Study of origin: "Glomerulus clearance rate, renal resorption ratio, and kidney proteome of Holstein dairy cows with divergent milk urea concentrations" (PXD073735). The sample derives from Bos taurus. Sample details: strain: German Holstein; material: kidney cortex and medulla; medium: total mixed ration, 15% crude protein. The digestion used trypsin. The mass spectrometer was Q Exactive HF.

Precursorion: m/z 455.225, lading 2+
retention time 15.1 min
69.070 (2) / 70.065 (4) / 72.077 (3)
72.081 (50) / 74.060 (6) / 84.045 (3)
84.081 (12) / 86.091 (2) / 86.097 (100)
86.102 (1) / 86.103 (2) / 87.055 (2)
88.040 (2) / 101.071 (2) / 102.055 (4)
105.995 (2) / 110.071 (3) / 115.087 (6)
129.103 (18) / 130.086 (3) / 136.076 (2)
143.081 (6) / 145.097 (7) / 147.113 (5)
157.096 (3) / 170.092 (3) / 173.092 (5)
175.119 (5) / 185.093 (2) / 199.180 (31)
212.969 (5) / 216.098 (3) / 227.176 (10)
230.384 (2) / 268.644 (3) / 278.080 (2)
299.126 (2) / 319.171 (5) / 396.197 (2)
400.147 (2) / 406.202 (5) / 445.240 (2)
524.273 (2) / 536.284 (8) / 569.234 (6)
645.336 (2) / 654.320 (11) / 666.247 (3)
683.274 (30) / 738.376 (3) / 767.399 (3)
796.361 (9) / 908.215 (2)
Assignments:
175.12	y1 +R
319.17	y3 +SG
406.20	y4 +S
569.23	y5 +M(diox)
683.27	y6 +N
796.36	y7 +L
227.18	b2 +IL
666.25	y6-17
199.18	a2
278.08	internal-NM(diox)
86.10	imm L/I
87.06	imm N
Proposed peptide: ILNM(diox)SSGR (high, 90%)
Calculated monoisotopic mass: 908.4386 Da
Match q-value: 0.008
Source protein: 3-hydroxyisobutyrate dehydrogenase, mitochondrial (HIBADH, Q2HJD7)
Neutral mass: 908.435 Da
Order not fixed by the main ion series: S6-G7